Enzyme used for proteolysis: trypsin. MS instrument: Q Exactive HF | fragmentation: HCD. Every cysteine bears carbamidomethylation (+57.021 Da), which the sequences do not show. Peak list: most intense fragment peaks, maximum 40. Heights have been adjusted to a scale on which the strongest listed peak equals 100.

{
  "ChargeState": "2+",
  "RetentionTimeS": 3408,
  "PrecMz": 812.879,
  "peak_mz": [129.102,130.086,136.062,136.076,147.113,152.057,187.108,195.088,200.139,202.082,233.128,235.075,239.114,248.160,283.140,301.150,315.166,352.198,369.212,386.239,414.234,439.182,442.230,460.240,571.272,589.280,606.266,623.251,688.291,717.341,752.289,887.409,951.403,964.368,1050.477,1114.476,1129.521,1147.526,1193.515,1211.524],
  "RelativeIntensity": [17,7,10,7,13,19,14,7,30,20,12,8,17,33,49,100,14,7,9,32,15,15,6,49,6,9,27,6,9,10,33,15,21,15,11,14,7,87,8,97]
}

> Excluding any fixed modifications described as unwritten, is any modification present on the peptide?
Yes, it bears oxidation on M8.

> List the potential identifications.
VSNLPYSM(ox)QEPDTK
Confidence: 99%

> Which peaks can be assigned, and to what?
| m/z | ion |
|---|---|
| 147.113 | y1 |
| 248.160 | y2 |
| 460.240 | y4 |
| 589.280 | y5 |
| 717.341 | y6 |
| 951.403 | y8 |
| 1114.476 | y9 |
| 1211.524 | y10 |
| 606.266 | y10 2+ |
| 187.108 | b2 |
| 301.150 | b3 |
| 414.234 | b4 |
| 129.102 | y1-H2O |
| 130.086 | y1-NH3 |
| 442.230 | y4-H2O |
| 571.272 | y5-H2O |
| 887.409 | y8-CH4SO |
| 1050.477 | y9-CH4SO |
| 1147.526 | y10-CH4SO |
| 1193.515 | y10-H2O |
| 283.140 | b3-H2O |
| 386.239 | a4 |
| 202.082 | internal SN |
| 235.075 | internal SM(ox) |
| 315.166 | internal SNL |
| 623.251 | internal PYSM(ox)Q |
| 752.289 | internal PYSM(ox)QE |
| 136.076 | imm Y |